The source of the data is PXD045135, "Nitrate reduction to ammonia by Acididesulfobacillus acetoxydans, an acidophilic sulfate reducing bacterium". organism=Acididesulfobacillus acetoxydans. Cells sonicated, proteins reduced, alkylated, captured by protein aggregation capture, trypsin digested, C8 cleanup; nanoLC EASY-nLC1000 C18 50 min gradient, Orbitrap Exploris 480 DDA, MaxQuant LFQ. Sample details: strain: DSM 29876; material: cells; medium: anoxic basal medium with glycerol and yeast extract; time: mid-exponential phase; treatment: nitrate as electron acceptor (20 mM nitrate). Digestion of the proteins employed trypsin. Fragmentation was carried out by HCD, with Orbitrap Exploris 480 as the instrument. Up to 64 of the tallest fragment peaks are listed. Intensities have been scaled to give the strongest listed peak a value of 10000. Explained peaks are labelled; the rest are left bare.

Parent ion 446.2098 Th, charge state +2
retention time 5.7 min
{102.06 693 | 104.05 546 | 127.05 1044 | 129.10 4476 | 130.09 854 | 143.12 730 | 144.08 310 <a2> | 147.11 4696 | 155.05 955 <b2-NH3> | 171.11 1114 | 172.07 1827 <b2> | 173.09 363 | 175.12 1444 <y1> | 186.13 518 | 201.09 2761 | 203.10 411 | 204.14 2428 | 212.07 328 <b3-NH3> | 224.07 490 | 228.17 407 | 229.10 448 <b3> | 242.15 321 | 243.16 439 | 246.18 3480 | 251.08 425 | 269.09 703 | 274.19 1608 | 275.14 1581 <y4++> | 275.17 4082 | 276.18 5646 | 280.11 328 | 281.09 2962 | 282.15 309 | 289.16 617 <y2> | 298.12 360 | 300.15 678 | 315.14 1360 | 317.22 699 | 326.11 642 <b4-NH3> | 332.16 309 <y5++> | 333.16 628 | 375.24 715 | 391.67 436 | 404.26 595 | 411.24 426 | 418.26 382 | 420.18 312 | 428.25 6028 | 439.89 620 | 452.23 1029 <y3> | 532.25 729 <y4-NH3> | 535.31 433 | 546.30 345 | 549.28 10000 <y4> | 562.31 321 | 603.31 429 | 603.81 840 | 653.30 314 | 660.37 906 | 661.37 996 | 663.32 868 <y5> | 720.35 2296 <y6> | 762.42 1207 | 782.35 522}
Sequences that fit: {"GNGNPYNR": 0.99}
Modifications: none; Formula: C36H54N14O13; Share of listed intensity explained: 28%; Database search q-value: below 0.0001; Protein: NTF2-like domain protein (DEACI_2452, A0A8S0VXC6); Position in protein: 122-129; Protein's organism: Acididesulfobacillus acetoxydans; Measured neutral mass: 890.405 Da; Stretches of unproven order: G1-N2